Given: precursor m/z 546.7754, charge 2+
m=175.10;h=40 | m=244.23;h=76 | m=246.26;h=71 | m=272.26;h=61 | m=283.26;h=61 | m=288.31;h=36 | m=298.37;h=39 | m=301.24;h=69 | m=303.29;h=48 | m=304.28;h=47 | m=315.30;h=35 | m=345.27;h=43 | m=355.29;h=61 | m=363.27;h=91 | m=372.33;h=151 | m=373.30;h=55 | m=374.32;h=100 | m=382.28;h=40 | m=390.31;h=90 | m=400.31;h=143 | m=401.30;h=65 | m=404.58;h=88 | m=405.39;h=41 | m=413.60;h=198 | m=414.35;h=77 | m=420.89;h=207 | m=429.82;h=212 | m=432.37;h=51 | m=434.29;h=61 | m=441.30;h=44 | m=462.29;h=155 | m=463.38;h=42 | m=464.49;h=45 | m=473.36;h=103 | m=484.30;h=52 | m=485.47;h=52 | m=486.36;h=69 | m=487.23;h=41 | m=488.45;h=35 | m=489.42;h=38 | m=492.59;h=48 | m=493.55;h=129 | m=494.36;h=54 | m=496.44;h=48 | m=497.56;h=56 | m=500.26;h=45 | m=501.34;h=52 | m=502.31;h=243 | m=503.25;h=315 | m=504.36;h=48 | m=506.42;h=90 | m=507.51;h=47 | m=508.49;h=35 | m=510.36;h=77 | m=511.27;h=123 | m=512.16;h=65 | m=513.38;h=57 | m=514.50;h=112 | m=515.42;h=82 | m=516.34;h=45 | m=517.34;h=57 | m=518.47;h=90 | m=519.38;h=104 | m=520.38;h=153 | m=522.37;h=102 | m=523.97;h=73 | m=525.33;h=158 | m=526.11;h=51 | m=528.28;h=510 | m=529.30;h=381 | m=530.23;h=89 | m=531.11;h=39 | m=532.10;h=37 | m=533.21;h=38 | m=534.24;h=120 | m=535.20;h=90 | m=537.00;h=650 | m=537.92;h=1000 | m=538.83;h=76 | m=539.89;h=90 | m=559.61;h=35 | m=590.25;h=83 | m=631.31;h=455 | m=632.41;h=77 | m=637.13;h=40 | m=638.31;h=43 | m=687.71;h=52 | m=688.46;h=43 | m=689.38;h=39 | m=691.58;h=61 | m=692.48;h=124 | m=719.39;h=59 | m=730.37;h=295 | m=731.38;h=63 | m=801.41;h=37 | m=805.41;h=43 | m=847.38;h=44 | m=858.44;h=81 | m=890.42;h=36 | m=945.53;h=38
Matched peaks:
ion	m/z
y1	175.10
y2	246.26
y3	374.32
y4	503.25
y5	631.31
y6	730.37
y7	858.44
y7++	429.82
y8	945.53
y8++	473.36
b3	363.27
b4	462.29
b5	590.25
b6	719.39
b7	847.38
y7-H2O++	420.89
prec-H2O++	537.92
b4 13C	463.38
y4 13C	504.36
y5 13C	632.41
y6 13C	731.38
Assignment: FSQVQEQAR - very strong
Modifications: none
Monoisotopic mass: 1091.5360 Da
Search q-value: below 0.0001
Residues whose order the peaks leave open: none

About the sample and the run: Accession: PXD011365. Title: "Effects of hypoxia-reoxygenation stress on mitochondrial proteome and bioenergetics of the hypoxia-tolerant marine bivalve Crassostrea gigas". The sample comes from Magallana gigas. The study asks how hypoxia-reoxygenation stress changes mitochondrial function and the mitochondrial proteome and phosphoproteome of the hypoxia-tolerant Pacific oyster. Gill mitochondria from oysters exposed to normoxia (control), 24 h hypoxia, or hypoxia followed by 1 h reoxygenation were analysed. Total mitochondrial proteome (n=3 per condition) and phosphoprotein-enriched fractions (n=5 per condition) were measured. The sample: material: gill mitochondria; extract: phosphoprotein-enriched mitochondrial proteins. Proteins were proteolysed with trypsin. Expect fragment mass errors of up to 0.5 m/z.